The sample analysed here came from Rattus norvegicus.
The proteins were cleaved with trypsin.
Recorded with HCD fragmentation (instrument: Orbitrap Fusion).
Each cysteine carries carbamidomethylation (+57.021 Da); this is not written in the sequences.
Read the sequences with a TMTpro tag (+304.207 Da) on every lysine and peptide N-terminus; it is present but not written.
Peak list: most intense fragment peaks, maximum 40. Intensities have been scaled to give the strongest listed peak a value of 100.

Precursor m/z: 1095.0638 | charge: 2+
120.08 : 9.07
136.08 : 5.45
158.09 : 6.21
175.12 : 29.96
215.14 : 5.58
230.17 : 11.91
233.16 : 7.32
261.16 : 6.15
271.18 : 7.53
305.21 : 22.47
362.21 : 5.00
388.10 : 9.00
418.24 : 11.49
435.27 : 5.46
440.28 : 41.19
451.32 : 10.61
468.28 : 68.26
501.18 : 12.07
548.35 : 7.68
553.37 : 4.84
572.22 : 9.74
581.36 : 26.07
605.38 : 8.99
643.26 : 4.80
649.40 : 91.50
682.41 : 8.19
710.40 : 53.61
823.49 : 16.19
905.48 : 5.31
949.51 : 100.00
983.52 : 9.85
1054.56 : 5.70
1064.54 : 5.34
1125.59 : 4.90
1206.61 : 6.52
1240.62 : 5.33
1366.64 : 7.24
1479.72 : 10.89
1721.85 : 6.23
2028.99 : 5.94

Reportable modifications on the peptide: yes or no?
No, none.

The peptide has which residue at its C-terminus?
R (arginine).

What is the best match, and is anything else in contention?
YLEICAADGQDTLFLR (confidence 99%)

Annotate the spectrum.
[(175.12, "y1"), (435.27, "y3"), (548.35, "y4"), (649.40, "y5"), (949.51, "y8"), (1064.54, "y9"), (1206.61, "y11"), (1366.64, "y12"), (1479.72, "y13"), (1721.85, "y15"), (468.28, "b1"), (581.36, "b2"), (710.40, "b3"), (823.49, "b4"), (983.52, "b5"), (1054.56, "b6"), (1125.59, "b7"), (1240.62, "b8"), (158.09, "y1-NH3"), (271.18, "y2-NH3"), (418.24, "y3-NH3"), (440.28, "a1"), (553.37, "a2"), (682.41, "a3"), (215.14, "internal-TL"), (233.16, "internal-LF-CO"), (261.16, "internal-LF"), (362.21, "internal-TLF"), (120.08, "Imm-F"), (136.08, "Imm-Y"), (305.21, "tag ion")]

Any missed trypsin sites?
None present.

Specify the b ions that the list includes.
b1, b2, b3, b4, b5, b6, b7 and b8.